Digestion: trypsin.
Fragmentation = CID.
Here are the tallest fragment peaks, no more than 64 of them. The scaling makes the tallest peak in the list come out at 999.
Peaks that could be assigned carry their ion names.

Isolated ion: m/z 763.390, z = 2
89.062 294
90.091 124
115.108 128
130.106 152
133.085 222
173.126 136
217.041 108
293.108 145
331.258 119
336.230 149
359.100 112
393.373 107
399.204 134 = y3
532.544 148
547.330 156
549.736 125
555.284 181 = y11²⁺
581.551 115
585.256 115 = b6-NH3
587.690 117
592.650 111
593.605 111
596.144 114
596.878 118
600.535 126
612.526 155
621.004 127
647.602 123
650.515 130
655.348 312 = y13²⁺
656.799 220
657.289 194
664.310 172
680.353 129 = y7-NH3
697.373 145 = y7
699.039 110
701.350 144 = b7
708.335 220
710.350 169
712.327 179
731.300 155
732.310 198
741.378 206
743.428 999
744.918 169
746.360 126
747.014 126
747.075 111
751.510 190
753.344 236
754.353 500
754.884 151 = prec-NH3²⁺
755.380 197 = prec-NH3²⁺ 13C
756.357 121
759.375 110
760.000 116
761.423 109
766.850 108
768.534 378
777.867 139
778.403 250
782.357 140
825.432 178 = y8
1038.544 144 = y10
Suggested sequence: TDTVANVQGAAVSHR (prob. 90%)
Modified residues: none | Chemical formula: C62H104N22O23 | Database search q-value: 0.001 | Neutral mass: 1524.765 Da | Order not fixed by the main ion series: T1-D2, T3-V4, N6-V7, G9-V12, S13-R15